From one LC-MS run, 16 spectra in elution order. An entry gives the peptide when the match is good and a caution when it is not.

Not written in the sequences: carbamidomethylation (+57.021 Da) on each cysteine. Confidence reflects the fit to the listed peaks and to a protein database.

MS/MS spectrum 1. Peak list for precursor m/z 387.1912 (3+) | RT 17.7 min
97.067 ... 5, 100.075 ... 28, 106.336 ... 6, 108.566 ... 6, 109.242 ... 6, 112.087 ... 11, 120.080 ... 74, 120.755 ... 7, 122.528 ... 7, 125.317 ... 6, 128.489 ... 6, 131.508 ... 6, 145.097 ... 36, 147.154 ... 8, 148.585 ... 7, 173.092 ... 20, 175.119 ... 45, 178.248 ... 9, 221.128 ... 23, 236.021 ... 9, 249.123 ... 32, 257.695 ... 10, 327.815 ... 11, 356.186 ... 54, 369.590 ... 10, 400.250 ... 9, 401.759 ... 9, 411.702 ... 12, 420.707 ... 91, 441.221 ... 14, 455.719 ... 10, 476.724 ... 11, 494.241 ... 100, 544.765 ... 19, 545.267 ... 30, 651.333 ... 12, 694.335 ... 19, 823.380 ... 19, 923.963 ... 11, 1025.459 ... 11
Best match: ATFEGGRHER
Probability correct: 99%
Fragment matches:
R-NH3 immonium	112.087
F immonium	120.080
a2	145.097
b2	173.092
y1	175.119
int. TF-CO	221.128
int. TF	249.123
y6^2+	356.186
y7-H2O^2+	411.702
y7^2+	420.707
y3	441.221
y8^2+	494.241
y9^2+	544.765
y6-NH3	694.335
y7-NH3	823.380

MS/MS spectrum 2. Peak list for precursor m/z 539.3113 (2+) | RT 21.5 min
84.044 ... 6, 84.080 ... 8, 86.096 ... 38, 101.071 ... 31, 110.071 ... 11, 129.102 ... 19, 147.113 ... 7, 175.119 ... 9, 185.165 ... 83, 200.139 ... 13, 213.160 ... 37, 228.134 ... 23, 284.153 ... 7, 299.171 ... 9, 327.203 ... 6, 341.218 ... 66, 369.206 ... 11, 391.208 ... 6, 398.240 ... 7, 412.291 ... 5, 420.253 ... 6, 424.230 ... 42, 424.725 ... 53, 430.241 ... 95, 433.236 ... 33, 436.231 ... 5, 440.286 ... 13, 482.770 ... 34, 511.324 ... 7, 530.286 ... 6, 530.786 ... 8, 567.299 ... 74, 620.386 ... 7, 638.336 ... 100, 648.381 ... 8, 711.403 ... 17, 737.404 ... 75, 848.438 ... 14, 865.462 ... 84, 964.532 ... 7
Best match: IVQVAHPTGR
Probability correct: 99%
Fragment matches:
Q-NH3 immonium	84.044
L/I immonium	86.096
Q immonium	101.071
H immonium	110.071
y1	175.119
a2	185.165
int. VQ-CO	200.139
b2	213.160
int. VQ	228.134
y5^2+	284.153
int. QVA	299.171
int. VQV	327.203
b3	341.218
y7^2+	369.206
int. VQVA	398.240
a4	412.291
y8-H2O^2+	424.230
y8-NH3^2+	424.725
y4	430.241
y8^2+	433.236
int. QVAH	436.231
b4	440.286
y9^2+	482.770
b5	511.324
y5	567.299
a6	620.386
y6	638.336
b6	648.381
y7	737.404
y8-NH3	848.438
y8	865.462
y9	964.532

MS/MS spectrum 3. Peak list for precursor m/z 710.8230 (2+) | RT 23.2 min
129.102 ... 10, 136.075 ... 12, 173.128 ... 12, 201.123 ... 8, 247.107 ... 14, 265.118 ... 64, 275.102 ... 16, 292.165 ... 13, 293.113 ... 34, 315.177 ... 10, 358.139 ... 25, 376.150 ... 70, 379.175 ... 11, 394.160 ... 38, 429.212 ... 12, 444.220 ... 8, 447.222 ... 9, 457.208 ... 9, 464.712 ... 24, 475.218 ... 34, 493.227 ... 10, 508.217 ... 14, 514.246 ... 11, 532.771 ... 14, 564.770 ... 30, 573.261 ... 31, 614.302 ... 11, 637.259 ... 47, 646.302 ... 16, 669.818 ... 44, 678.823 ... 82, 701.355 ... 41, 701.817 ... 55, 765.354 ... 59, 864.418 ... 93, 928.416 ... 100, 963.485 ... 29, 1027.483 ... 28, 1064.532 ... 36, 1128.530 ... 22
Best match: EYTVYKEEM[+15.9949]GR
Probability correct: 99%
Fragment matches:
Y immonium	136.075
int. TV-CO	173.128
int. TV	201.123
a2	265.118
b2-H2O	275.102
int. YK	292.165
b2	293.113
y3-CH4SO	315.177
b3-H2O	376.150
y3	379.175
b3	394.160
y4-CH4SO	444.220
y7^2+	464.712
b4-H2O	475.218
b4	493.227
y4	508.217
y8^2+	514.246
y9-CH4SO^2+	532.771
y9^2+	564.770
y5-CH4SO	573.261
y10-CH4SO^2+	614.302
y5	637.259
y10^2+	646.302
p-CH4SO^2+	678.823
y6-CH4SO	701.355
p-H2O^2+	701.817
y6	765.354
y7-CH4SO	864.418
y7	928.416
y8-CH4SO	963.485
y8	1027.483
y9-CH4SO	1064.532
y9	1128.530

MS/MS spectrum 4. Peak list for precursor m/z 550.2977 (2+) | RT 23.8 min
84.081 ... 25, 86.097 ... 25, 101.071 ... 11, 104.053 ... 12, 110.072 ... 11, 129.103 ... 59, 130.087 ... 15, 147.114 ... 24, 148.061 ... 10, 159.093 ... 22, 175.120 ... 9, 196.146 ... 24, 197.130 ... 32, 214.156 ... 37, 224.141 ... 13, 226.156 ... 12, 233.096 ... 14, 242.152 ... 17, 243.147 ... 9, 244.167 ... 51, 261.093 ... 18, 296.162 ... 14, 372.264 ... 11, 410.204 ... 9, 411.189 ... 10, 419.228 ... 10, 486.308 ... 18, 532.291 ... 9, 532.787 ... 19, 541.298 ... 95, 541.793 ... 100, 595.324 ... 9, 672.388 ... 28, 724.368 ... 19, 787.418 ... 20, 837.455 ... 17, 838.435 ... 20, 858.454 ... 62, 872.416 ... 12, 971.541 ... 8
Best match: QLADWNKPK
Probability correct: 99%
Fragment matches:
K-NH3 immonium	84.081
L/I immonium	86.097
a1	101.071
y1-H2O	129.103
y1-NH3	130.087
y1	147.114
W immonium	159.093
a2	214.156
b2-H2O	224.141
y2-H2O	226.156
b2	242.152
int. NK	243.147
y2	244.167
b3-NH3	296.162
y3	372.264
b4-H2O	410.204
b4-NH3	411.189
y4	486.308
p-H2O^2+	541.298
p-NH3^2+	541.793
y5	672.388
y6	787.418
b7-H2O	838.435
y7	858.454
y8	971.541

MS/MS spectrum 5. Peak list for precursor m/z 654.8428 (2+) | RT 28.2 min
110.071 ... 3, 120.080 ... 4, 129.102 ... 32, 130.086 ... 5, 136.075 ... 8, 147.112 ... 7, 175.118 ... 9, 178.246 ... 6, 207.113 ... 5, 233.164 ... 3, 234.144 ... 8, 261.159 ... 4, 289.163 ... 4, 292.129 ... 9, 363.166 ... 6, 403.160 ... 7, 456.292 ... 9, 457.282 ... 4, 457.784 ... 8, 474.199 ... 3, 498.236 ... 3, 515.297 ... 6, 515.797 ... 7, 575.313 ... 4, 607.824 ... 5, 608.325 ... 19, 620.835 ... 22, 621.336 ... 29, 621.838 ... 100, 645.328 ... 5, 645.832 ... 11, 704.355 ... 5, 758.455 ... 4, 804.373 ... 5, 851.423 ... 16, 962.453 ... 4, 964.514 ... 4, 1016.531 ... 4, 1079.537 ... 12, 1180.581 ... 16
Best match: KTDIFENNLSK
Probability correct: 99%
Fragment matches:
F immonium	120.080
y1-H2O	129.102
y1-NH3	130.086
y1	147.112
y2	234.144
y5	575.313
p-H2O^2+	645.832
y6	704.355
y7	851.423
b8	962.453
y8	964.514
y9	1079.537
y10	1180.581

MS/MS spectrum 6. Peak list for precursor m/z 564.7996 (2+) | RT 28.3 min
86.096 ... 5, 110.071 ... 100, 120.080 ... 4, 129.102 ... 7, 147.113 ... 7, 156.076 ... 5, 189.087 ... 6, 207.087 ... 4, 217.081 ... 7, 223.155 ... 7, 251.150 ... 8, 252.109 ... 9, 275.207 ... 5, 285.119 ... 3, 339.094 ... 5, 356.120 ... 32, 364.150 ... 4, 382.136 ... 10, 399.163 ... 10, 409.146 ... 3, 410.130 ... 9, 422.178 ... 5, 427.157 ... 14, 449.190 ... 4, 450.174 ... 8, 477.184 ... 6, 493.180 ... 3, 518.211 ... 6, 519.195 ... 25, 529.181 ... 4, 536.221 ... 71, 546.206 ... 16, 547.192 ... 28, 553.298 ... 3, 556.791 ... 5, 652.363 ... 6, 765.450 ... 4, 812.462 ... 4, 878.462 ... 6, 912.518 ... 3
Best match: SEFIVYDKK
Probability correct: 90%
Fragment matches:
L/I immonium	86.096
F immonium	120.080
y1-H2O	129.102
y1	147.113
a2	189.087
b2	217.081
y2	275.207
b3	364.150
y4	553.298
y5	652.363
y6	765.450
y7	912.518

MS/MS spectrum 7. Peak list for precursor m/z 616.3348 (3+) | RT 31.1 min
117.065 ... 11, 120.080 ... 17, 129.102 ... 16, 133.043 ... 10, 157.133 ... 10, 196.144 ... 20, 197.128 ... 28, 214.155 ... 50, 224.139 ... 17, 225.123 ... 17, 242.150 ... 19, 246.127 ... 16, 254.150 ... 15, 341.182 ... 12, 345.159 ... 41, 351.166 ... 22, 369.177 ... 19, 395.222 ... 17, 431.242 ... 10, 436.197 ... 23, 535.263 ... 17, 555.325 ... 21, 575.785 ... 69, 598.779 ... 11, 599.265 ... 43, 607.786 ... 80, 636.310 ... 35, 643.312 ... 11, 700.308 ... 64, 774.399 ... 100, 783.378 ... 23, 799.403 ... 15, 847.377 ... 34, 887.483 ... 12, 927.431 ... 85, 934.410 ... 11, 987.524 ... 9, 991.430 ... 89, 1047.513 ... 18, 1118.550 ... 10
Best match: RADVLPHALFNHVETK
Probability correct: 60%
Fragment matches:
F immonium	120.080
y1-H2O	129.102
b7^2+	395.222
b5	555.325
y8	987.524

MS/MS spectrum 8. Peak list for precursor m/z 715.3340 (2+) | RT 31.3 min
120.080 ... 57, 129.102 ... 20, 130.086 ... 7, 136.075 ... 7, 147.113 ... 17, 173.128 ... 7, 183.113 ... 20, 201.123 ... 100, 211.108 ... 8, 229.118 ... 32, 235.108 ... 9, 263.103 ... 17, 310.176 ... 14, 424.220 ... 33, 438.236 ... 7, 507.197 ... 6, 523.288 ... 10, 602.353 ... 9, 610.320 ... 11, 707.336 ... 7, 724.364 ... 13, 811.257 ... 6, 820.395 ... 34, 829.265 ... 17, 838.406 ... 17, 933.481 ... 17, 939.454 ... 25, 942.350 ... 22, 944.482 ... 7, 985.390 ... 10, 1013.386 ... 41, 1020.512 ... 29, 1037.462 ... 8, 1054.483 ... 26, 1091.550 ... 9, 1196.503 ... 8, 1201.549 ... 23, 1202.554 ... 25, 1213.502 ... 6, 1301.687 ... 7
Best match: EVFDTNNSVNYK
Probability correct: 99%
Fragment matches:
F immonium	120.080
y1-H2O	129.102
y1-NH3	130.086
Y immonium	136.075
y1	147.113
a2	201.123
b2-H2O	211.108
b2	229.118
int. FD-CO	235.108
int. FD	263.103
y2	310.176
y3	424.220
y4	523.288
y5	610.320
y6-NH3	707.336
y6	724.364
y7-H2O	820.395
y7	838.406
y8	939.454
y9-NH3	1037.462
y9	1054.483
y10	1201.549
y10 13C	1202.554

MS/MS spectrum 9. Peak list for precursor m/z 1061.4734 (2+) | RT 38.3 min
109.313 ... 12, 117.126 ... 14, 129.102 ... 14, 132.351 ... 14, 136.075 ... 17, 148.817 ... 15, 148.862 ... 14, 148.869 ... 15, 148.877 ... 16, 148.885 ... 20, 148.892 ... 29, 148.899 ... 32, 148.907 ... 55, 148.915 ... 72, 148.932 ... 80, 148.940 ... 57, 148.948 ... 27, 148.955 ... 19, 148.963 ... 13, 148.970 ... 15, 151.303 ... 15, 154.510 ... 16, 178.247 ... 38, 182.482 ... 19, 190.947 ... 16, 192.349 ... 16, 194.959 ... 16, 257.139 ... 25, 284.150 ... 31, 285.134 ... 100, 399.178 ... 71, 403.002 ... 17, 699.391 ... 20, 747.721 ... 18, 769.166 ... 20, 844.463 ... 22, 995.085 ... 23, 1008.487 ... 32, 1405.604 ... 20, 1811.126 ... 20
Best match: FHNPEFTCM[+15.9949]ELYVQYK
Probability correct: 60%
Fragment matches:
y1-H2O	129.102
Y immonium	136.075
a2	257.139
b2	285.134
b3	399.178

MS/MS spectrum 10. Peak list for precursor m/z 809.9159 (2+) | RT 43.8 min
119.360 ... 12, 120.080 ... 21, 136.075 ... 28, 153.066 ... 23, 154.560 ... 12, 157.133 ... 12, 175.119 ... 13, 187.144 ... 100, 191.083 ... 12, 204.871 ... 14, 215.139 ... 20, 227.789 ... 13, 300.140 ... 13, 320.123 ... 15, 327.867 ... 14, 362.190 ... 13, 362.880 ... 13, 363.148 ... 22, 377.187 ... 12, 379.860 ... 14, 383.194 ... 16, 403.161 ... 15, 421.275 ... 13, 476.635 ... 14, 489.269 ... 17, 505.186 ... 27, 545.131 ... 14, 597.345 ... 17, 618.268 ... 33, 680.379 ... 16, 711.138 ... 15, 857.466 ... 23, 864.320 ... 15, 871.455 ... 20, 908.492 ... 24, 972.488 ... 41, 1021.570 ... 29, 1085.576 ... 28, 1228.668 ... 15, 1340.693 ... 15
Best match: TLDGFIDIM[+15.9949]HTIAR
Probability correct: 90%
Fragment matches:
F immonium	120.080
y1	175.119
a2	187.144
b2	215.139
int. DGF	320.123
int. FIDI	489.269
y5	597.345
y6-CH4SO	680.379
y7	857.466
y8-CH4SO	908.492
y8	972.488
y9	1085.576
y12-CH4SO	1340.693

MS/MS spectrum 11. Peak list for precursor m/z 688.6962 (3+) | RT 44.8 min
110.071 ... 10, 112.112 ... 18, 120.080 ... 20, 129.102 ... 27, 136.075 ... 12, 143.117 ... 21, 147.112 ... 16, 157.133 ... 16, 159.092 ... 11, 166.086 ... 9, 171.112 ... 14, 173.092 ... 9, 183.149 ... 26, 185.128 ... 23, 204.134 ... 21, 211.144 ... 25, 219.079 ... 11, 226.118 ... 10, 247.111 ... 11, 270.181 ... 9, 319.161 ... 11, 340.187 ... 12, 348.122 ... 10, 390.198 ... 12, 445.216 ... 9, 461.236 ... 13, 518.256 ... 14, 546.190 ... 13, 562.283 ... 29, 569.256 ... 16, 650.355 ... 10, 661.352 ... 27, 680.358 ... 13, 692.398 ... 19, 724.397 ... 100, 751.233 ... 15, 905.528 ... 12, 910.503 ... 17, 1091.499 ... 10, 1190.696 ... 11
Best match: GIVM[+15.9949]AEPPTELFIEM[+15.9949]VKK
Probability correct: 90%
Fragment matches:
F immonium	120.080
y1-H2O	129.102
a2	143.117
y1	147.112
b2	171.112
b3	270.181
int. M[+15.9949]AE	348.122
y5	650.355
y12-CH4SO^2+	692.398
y12^2+	724.397
y7	910.503

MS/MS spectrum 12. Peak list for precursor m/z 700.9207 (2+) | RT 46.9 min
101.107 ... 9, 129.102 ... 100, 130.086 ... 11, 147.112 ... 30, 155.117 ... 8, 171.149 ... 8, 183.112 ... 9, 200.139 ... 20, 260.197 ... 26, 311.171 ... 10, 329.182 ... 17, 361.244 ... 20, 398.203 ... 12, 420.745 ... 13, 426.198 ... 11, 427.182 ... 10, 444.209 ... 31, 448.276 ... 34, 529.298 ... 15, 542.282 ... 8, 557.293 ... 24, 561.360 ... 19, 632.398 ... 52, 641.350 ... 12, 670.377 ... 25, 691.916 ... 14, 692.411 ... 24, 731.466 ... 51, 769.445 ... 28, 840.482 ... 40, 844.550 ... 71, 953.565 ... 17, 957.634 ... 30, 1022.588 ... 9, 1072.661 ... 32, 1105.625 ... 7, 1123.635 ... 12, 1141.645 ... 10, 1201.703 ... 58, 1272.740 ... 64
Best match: KAEDILVALSTLK
Probability correct: 99%
Fragment matches:
a1	101.107
y1-H2O	129.102
y1-NH3	130.086
y1	147.112
b2-NH3	183.112
b2	200.139
y2	260.197
b3-H2O	311.171
b3	329.182
y3	361.244
b8^2+	420.745
b4-H2O	426.198
b4-NH3	427.182
b4	444.209
y4	448.276
a5	529.298
b5	557.293
y5	561.360
y6	632.398
b6	670.377
p-H2O^2+	691.916
p-NH3^2+	692.411
y7	731.466
b7	769.445
b8	840.482
y8	844.550
b9	953.565
y9	957.634
b10-H2O	1022.588
y10	1072.661
b11-H2O	1123.635
b11	1141.645
y11	1201.703
y12	1272.740

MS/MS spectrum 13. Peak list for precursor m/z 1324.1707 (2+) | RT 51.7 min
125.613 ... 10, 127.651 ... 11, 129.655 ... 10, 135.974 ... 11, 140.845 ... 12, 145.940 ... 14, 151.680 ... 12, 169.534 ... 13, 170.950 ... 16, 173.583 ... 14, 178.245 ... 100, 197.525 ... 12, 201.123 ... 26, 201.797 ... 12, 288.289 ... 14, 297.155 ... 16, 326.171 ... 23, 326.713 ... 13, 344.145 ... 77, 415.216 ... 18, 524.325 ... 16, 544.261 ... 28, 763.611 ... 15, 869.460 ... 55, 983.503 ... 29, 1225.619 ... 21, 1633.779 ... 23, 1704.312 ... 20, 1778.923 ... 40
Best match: DLDVTPIDPNLQTEINPNHLFNK
Probability correct: 90%
Fragment matches:
a2	201.123
int. PID	326.171
b3	344.145
b5	544.261
y7	869.460
y8	983.503
y10	1225.619
y15	1778.923

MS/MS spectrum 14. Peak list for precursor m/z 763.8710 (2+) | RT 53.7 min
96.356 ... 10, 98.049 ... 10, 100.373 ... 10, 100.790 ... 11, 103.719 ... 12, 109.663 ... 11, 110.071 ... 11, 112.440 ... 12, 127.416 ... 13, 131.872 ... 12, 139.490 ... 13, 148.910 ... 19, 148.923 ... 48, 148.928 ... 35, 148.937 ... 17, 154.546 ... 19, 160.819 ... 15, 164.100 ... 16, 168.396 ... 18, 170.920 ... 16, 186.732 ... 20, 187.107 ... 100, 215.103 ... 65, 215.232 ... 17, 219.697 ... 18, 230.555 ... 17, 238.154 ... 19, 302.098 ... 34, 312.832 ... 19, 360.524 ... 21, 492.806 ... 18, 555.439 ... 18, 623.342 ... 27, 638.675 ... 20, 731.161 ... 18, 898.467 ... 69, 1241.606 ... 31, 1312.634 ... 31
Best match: DVADDIFQETFVK
Probability correct: 90%
Fragment matches:
a2	187.107
b2	215.103
int. ADD	302.098
y5	623.342
y7	898.467
y10	1241.606
y11	1312.634

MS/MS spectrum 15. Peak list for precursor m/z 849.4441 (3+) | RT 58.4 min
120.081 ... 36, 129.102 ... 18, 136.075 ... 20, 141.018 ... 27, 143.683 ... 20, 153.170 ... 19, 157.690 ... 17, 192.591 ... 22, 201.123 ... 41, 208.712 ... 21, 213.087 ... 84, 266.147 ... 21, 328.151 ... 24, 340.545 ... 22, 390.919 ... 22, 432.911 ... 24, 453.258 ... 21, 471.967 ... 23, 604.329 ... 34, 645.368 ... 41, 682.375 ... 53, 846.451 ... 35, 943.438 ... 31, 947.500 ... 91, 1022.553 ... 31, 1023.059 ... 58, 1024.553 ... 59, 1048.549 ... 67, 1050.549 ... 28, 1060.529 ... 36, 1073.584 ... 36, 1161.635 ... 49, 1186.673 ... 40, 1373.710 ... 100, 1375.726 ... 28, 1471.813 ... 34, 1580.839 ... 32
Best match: EVNDDKLFVLPDITTELSQLEK
Probability correct: 90%
Fragment matches:
F immonium	120.081
y1-H2O	129.102
a2	201.123
y5	604.329
y7	846.451
y8	947.500
y9	1048.549
b9	1060.529
y10	1161.635
y12	1373.710

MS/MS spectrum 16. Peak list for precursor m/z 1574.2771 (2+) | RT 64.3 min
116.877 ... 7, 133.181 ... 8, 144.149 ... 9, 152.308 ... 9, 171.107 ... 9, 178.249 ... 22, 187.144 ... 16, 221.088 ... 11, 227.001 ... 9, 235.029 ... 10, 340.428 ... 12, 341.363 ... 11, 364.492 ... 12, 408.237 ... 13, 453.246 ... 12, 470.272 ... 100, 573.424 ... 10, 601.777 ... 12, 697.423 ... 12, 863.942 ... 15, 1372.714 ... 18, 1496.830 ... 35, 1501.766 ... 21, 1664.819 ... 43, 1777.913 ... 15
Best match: TIELPAMEEGDALIYELNEANFTLPPTR
Probability correct: 60%
Fragment matches:
a2	187.144
y4-NH3	453.246
y4	470.272
y12	1372.714
y13	1501.766
y14	1664.819
y15	1777.913

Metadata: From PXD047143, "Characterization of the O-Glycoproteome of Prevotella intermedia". organism=Prevotella intermedia ATCC 25611 = DSM 20706. Sample conditions: strain: ATCC 25611. Cleavage enzyme: trypsin. Data acquired on Orbitrap Fusion Lumos.